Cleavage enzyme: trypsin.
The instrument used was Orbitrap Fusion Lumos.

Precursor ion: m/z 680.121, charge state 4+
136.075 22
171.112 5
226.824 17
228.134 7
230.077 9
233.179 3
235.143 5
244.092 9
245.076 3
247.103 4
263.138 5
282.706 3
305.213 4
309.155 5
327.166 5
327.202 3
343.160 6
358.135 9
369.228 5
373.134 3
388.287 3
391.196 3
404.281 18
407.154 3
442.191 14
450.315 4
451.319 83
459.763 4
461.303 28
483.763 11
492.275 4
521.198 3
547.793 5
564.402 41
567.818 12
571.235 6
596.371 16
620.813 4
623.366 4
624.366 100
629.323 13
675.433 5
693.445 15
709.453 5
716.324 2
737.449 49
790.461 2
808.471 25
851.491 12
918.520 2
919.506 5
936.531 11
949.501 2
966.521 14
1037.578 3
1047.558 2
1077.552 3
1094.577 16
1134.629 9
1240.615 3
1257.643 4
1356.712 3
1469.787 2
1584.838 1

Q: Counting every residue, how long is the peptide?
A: Residues: 18.

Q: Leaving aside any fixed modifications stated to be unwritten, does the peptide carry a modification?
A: Yes, namely a TMTpro tag on the N-terminus and a TMTpro tag on K18.

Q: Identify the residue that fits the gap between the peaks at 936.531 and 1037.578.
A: The gap amounts to 101.047; the matching residue is threonine (T) at residue mass 101.048.

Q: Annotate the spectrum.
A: 451.319 (y1); 564.402 (y2); 282.706 (y2++); 693.445 (y3); 808.471 (y4); 936.531 (y5); 1037.578 (y6); 1134.629 (y7); 567.818 (y7++); 1047.558 (y15++); 404.281 (b1); 461.303 (b2); 624.366 (b3); 737.449 (b4); 851.491 (b5); 966.521 (b6); 1094.577 (b7); 1257.643 (b8); 1356.712 (b9); 1469.787 (b10); 675.433 (y3-H2O); 790.461 (y4-H2O); 918.520 (y5-H2O); 919.506 (y5-NH3); 459.763 (y5-H2O++); 949.501 (b6-NH3); 1077.552 (b7-NH3); 1240.615 (b8-NH3); 596.371 (a3); 709.453 (a4); 228.134 (internal IN); 230.077 (internal ND); 235.143 (internal YV-CO); 244.092 (internal DQ); 245.076 (internal DE); 263.138 (internal YV); 309.155 (internal PTQ-H2O); 327.166 (internal PTQ); 327.202 (internal VLN); 343.160 (internal IND); 358.135 (internal NDQ); 373.134 (internal QDE); 391.196 (internal YIN); 407.154 (internal DQY); 442.191 (internal PTQD); 521.198 (internal NDQY); 571.235 (internal PTQDE); 136.075 (immonium Y); 305.213 (cleaved tag)

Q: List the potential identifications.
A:
1. (+304.21)-VGYINDQYVLNPTQDELK(+304.21), 99%